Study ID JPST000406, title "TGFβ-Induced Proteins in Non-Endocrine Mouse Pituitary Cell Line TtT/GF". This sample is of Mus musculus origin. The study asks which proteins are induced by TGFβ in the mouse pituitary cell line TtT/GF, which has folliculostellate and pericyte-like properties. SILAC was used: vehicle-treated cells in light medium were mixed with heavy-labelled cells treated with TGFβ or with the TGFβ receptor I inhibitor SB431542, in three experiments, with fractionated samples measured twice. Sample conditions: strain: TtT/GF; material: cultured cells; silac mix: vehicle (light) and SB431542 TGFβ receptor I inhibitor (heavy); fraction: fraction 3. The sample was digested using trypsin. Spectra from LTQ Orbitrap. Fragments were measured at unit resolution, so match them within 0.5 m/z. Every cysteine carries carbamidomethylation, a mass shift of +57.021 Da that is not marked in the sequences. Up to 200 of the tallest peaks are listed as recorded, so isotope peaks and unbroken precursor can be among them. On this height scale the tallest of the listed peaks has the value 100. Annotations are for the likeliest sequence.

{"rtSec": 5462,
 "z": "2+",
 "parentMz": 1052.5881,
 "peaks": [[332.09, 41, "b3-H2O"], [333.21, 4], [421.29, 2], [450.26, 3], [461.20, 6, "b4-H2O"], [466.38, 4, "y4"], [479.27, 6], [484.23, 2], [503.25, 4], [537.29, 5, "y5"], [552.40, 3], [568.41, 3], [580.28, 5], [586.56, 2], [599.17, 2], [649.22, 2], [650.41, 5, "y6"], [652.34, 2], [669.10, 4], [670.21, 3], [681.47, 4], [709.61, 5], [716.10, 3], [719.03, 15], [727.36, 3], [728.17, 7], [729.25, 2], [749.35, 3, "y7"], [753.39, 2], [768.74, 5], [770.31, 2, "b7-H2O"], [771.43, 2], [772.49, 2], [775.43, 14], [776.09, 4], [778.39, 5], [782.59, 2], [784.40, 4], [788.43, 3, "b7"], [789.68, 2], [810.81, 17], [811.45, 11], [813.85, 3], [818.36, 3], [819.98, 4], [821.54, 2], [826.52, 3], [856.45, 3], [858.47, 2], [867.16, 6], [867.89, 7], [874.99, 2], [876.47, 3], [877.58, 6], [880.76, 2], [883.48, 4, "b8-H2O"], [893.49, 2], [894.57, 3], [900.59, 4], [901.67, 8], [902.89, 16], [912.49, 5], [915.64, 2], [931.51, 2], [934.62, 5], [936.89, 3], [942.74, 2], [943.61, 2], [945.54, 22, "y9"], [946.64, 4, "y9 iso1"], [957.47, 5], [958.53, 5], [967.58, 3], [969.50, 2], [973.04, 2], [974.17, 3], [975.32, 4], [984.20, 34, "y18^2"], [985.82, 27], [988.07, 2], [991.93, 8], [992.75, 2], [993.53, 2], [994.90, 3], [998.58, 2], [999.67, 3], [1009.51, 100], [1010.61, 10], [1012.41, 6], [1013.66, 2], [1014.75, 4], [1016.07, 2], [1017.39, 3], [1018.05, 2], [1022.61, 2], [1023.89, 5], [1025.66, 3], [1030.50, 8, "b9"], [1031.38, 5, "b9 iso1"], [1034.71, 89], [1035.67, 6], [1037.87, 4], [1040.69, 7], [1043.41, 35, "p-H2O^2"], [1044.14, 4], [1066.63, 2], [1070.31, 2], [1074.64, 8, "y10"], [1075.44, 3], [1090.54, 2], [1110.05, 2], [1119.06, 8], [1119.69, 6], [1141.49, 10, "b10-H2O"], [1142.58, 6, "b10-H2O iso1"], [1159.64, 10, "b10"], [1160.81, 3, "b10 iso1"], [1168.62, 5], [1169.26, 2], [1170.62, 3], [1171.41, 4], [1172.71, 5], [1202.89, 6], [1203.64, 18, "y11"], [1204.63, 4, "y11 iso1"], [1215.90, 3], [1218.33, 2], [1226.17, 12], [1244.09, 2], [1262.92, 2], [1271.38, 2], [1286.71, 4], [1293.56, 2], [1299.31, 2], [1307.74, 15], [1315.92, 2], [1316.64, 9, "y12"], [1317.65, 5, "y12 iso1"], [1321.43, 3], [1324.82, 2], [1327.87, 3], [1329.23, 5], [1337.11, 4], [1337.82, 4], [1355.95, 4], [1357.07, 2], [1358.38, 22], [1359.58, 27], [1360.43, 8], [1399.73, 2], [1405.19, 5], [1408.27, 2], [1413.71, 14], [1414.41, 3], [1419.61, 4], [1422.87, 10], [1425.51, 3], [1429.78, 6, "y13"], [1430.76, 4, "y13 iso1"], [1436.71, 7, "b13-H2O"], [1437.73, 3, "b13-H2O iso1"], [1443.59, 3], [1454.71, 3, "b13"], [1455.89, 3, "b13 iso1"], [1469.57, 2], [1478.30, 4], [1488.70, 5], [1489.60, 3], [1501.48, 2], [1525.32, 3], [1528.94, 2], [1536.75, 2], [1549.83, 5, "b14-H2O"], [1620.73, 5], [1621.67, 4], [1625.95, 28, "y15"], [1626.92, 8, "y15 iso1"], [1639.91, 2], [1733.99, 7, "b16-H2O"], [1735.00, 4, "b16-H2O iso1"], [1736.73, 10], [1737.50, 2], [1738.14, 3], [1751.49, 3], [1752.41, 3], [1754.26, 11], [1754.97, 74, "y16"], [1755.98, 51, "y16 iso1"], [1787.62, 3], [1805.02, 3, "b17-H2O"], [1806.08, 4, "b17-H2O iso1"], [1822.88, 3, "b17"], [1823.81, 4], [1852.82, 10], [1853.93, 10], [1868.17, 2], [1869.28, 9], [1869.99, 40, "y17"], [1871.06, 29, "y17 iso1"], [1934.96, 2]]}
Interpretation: HPDEPVLLEEPVVLALAEK[Label:13C(6)], 99%
Modified residues: a heavy SILAC label on K19
Chemical formula: C90[13C]6H156N22O30
Theoretical neutral mass: 2103.1559 Da
Cleavages seen: 14 of 18
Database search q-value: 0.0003
Source protein: Aldo-keto reductase family 1 member A1 (Akr1a1, Q9JII6)
Residues: 222-240
Species: Mus musculus
Measured neutral mass: 2103.162 Da
Order not fixed by the main ion series: P5-V6, P11-V12, L16-A17, E18-K19